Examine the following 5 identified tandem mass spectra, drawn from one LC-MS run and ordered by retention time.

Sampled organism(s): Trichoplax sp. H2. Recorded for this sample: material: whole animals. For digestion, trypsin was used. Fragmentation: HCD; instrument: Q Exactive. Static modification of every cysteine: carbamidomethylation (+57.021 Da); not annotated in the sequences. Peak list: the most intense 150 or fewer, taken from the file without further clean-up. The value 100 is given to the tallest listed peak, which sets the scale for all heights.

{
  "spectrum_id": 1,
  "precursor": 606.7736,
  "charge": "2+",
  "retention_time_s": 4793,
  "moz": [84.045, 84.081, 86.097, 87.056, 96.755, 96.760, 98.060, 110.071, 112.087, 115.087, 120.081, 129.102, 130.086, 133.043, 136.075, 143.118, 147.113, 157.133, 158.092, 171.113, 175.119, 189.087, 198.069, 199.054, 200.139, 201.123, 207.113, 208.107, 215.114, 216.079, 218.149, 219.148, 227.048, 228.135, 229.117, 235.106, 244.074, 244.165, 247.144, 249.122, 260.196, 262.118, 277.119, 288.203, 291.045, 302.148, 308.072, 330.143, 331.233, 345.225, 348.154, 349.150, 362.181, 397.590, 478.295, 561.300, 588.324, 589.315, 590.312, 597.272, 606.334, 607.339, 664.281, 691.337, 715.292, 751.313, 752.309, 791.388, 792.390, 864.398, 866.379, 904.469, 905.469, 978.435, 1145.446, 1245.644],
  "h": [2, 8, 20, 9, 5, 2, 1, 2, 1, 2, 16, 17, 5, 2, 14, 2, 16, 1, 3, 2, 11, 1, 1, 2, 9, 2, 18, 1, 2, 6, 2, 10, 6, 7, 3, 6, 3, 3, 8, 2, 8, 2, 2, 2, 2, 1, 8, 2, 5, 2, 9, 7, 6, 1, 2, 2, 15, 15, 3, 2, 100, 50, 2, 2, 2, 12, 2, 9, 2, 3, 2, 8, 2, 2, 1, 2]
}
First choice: SFNLSTNNCR [confident, 99%]
Share of listed intensity explained: 22% | Bond coverage: 5 of 9
Marked peaks:
  86.10 L/I immonium
  207.11 a2+
  120.08 F immonium
  751.31 y6+
  175.12 y1+
  87.06 N immonium
  349.15 b3+
  235.11 b2+
  158.09 y1-NH3+
  864.40 y7+
  664.28 y5+
  133.04 C(cam) immonium
  978.44 y8+
  330.14 int TNN
  112.09 R-NH3 immonium

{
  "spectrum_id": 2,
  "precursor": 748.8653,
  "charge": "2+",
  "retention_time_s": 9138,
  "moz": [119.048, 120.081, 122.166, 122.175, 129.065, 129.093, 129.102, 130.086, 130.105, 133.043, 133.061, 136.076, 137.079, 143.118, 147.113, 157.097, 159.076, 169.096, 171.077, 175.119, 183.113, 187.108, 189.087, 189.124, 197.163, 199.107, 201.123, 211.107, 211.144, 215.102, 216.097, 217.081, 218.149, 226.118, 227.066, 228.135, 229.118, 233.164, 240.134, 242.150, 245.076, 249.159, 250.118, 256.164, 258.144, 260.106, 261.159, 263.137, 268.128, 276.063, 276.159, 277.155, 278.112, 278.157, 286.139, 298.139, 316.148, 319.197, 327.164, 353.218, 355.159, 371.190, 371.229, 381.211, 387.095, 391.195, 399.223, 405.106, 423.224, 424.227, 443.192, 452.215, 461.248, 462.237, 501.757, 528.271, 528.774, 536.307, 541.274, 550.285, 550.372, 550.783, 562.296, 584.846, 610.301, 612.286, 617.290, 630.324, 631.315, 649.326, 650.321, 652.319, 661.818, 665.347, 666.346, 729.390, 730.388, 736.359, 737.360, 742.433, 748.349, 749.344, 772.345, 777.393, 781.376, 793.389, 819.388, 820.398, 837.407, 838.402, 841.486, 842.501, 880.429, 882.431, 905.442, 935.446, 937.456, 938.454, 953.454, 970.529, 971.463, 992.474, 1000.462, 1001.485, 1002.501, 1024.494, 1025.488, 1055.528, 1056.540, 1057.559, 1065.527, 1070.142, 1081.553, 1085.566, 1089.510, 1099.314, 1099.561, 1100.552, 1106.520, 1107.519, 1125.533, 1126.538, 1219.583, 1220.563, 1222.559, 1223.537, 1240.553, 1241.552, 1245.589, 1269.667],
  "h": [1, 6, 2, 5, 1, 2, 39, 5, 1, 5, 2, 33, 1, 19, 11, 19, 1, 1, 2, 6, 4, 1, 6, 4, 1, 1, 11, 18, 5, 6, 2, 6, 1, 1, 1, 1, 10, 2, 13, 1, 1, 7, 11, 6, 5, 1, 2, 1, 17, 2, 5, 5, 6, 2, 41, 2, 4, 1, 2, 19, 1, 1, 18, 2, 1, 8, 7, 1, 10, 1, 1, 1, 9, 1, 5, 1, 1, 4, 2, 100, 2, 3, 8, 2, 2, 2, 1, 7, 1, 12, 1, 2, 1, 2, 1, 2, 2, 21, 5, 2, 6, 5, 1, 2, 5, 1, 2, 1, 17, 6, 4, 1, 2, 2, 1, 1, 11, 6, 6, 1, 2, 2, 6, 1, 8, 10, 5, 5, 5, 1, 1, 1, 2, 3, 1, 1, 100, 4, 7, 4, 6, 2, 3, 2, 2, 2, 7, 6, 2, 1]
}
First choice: NYINTNFPAASER [probable, 90%]
Share of listed intensity explained: 11% | Bond coverage: 8 of 12
Marked peaks:
  136.08 Y immonium
  250.12 a2+
  391.20 b3+
  1106.52 b10+
  630.32 y6+
  175.12 y1+
  120.08 F immonium
  278.11 b2+
  1107.52 b10+ M+1
  1219.58 y11+
  992.47 y9+
  777.39 y7+
  610.30 y11++
  137.08 Y immonium M+1
  1089.51 b10-NH3+
  260.11 b2-H2O+
  462.24 y4+
Probable co-eluting peptide: KLLQMAGVEDCYTSSTGQTR/3 at m/z 749.02, with y4+ 461.25, y6+ 649.33, y7+ 736.36, y8+ 837.41, b9+ 970.53, y9+ 1000.46, b10+ 1085.57, b11+ 1245.59

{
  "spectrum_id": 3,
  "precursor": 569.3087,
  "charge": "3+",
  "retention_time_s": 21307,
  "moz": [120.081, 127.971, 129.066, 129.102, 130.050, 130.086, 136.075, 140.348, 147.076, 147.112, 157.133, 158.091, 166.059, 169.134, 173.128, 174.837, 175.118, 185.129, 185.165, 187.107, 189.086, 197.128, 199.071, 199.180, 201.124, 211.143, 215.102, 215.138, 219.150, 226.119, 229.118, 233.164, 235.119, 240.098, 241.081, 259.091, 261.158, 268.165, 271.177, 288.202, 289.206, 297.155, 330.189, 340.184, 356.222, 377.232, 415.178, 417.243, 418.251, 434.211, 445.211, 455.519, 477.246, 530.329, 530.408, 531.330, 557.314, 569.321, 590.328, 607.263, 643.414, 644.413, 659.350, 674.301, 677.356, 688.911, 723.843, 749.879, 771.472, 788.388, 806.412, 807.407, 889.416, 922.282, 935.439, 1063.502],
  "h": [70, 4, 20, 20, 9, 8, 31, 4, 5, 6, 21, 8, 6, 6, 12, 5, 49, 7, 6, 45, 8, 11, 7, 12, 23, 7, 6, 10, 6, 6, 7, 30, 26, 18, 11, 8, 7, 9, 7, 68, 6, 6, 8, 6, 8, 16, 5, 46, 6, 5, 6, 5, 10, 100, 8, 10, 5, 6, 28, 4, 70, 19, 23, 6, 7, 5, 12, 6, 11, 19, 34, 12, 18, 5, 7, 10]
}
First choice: HPIEISEEQLLEIR [confident, 99%]
Share of listed intensity explained: 55% | Bond coverage: 11 of 13
Marked peaks:
  530.33 y4+
  643.41 y5+
  288.20 y2+
  175.12 y1+
  417.24 y3+
  806.41 b7+
  590.33 b5+
  235.12 b2+
  201.12 int IS
  659.35 b6-H2O+
  644.41 y5+ M+1
  788.39 b7-H2O+
  377.23 y6-H2O++
  173.13 int IS-CO
  771.47 y6+
  241.08 int EE-H2O
  1063.50 b9+
  477.25 b4+
  531.33 y4+ M+1
  158.09 y1-NH3+
  259.09 int EE
  330.19 b3-H2O+
  271.18 y2-NH3+
  935.44 b8+
  211.14 int PI
  677.36 b6+
  289.21 y2+ M+1
  340.18 int PIE

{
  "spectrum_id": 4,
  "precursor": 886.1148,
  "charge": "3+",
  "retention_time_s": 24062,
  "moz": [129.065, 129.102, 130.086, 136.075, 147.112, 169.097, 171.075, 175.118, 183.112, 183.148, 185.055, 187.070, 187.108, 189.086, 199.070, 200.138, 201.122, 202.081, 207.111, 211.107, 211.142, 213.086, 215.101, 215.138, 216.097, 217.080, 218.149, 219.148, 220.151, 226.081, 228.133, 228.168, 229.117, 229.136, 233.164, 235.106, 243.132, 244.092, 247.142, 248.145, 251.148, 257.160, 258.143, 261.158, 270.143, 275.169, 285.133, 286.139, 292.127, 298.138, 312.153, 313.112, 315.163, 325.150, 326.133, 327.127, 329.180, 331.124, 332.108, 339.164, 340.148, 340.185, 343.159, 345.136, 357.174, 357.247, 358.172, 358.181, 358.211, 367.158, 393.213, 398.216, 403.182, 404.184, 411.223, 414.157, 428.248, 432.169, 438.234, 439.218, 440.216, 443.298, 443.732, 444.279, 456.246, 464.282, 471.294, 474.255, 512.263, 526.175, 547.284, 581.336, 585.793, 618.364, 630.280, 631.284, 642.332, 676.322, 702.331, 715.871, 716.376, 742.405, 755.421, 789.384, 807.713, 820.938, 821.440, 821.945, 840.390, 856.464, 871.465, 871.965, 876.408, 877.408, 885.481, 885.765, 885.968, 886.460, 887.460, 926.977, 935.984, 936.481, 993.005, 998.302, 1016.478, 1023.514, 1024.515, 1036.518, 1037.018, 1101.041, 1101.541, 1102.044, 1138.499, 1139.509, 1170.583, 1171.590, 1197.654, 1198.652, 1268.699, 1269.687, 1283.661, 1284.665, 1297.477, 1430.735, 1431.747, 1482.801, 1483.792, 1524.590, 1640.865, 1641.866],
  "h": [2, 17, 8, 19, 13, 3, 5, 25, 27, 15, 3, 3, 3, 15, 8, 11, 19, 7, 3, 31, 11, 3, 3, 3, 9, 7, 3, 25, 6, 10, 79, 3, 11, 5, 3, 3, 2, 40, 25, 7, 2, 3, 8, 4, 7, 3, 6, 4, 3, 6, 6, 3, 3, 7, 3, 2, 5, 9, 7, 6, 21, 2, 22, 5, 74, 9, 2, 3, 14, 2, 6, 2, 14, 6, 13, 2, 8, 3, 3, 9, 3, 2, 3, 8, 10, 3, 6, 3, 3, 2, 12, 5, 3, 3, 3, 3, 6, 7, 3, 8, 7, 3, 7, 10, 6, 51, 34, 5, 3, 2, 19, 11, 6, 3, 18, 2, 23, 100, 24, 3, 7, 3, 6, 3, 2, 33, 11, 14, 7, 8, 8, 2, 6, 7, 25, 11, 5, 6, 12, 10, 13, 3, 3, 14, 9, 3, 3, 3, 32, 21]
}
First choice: LNEVESNETPIFIFHPIEGSVER [confident, 99%]
Share of listed intensity explained: 62% | Bond coverage: 16 of 22
Marked peaks:
  228.13 b2+
  357.17 b3+
  820.94 y14++
  244.09 int NE
  821.44 y14++ M+1
  1023.51 y9+
  1640.87 y14+
  211.11 b2-NH3+
  175.12 y1+
  1170.58 y10+
  343.16 int NEV
  1641.87 y14+ M+1
  340.15 b3-NH3+
  871.47 y15++
  201.12 int EV-CO
  183.15 int PI-CO
  189.09 int ES-CO
  1036.52 y18++
  1430.74 y12+
  358.21 int PIF
  1283.66 y11+
  547.28 y5+
  229.12 int EV
  1024.52 y9+ M+1
  200.14 a2+
  1171.59 y10+ M+1
  871.97 y15++ M+1
  211.14 int PI
  226.08 int NE-H2O
  456.25 b4+
  439.22 b4-NH3+
  1431.75 y12+ M+1
  216.10 int NE-CO
  331.12 int ESN
  715.87 y12++
  1101.54 y19++ M+1
  1101.04 y19++
  199.07 int ES-H2O
  428.25 a4+
  217.08 int ES
  755.42 int PIFIFH
  716.38 y12++ M+1
  325.15 int NEV-H2O
  202.08 int SN
  676.32 y6+
  935.98 y16++
  1037.02 y18++ M+1
  471.29 int PIFI
  993.01 y17++
  642.33 y11++
  285.13 int FH
  339.16 b3-H2O+
  329.18 a3+
  229.14 b2+ M+1
  821.95 y14++ M+2
  345.14 int NET
  261.16 int IF
  438.23 b4-H2O+
  313.11 int ESN-H2O
  1284.67 y11+ M+1
  618.36 int PIFIF
  585.79 y10++
  926.98 y16-H2O++
  169.10 int SV-H2O
  187.11 int SV
  215.14 int IE-CO
  233.16 int IF-CO
  187.07 int EG
  358.18 b3+ M+1
  432.17 int SNET
  443.73 y8++
  512.26 y9++
  936.48 y16++ M+1
  243.13 int IE
  1102.04 y19++ M+2
  340.19 int PIE
  327.13 int NET-H2O
  398.22 int IFH

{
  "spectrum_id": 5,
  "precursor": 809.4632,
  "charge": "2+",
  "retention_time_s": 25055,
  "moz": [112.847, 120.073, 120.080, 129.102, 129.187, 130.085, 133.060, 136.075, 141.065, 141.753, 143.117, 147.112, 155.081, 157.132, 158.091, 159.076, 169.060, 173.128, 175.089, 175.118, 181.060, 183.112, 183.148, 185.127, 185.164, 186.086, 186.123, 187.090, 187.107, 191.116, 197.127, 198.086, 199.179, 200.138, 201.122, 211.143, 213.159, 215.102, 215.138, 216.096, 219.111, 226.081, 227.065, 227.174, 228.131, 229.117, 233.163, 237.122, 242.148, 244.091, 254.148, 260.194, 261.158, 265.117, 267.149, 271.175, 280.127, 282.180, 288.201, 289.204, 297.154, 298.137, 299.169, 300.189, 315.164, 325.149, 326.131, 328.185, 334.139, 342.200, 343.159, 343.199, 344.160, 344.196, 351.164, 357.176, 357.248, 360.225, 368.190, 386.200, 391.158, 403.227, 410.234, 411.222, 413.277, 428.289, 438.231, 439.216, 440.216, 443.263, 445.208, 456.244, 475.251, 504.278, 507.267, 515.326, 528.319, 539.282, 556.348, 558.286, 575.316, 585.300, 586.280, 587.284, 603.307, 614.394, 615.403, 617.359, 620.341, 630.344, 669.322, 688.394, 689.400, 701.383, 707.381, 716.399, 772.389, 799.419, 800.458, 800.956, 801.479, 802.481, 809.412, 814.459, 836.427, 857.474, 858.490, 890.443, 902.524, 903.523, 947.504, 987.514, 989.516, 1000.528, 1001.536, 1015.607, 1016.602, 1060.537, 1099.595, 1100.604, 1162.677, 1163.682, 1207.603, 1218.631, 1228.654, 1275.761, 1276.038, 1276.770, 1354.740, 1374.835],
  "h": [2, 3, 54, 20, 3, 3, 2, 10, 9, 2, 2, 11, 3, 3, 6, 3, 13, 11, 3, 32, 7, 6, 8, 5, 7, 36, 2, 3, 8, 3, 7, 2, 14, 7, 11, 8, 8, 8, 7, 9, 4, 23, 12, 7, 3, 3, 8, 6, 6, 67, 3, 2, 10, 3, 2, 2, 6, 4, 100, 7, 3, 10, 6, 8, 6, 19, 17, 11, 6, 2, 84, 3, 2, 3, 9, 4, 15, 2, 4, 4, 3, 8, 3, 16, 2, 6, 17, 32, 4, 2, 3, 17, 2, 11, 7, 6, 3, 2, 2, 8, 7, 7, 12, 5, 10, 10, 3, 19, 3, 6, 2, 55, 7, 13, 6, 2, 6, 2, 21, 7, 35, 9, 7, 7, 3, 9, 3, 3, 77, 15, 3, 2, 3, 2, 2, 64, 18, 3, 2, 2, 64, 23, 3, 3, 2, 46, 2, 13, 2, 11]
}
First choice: QDVLFLTIALTDIR [confident, 99%]
Share of listed intensity explained: 70% | Bond coverage: 12 of 13
Marked peaks:
  288.20 y2+
  343.16 b3+
  902.52 y8+
  244.09 b2+
  1015.61 y9+
  1162.68 y10+
  688.39 y6+
  120.08 F immonium
  1275.76 y11+
  801.48 y7+
  439.22 b4-NH3+
  175.12 y1+
  226.08 b2-H2O+
  1163.68 y10+ M+1
  800.46 precursor-H2O++
  617.36 y5+
  325.15 b3-H2O+
  1016.60 y9+ M+1
  326.13 b3-NH3+
  456.24 b4+
  438.23 b4-H2O+
  903.52 y8+ M+1
  1276.77 y11+ M+1
  586.28 b5-NH3+
  227.07 b2-NH3+
  328.19 int DVL
  201.12 int DI-CO
  504.28 y4+
  1374.84 y12+
  603.31 b5+
  261.16 int LF
  802.48 y7+ M+1
  216.10 a2+
  187.11 int DV-CO
  215.10 int DV
  403.23 y3+
  233.16 int LF-CO
  213.16 int VL
  289.20 y2+ M+1
  689.40 y6+ M+1
  575.32 a5+
  197.13 int LT-H2O
  800.96 precursor-H2O++ M+1
  185.16 int VL-CO
  585.30 b5-H2O+
  215.14 int LT
  315.16 a3+
  158.09 y1-NH3+
  587.28 b5-NH3+ M+1
  185.13 int IA
  440.22 b4-NH3+ M+1
  386.20 y3-NH3+
  157.13 int IA-CO
  229.12 int DI
  271.18 y2-NH3+
  716.40 b6+
  360.23 int VLF
  344.16 b3+ M+1
  475.25 int DVLF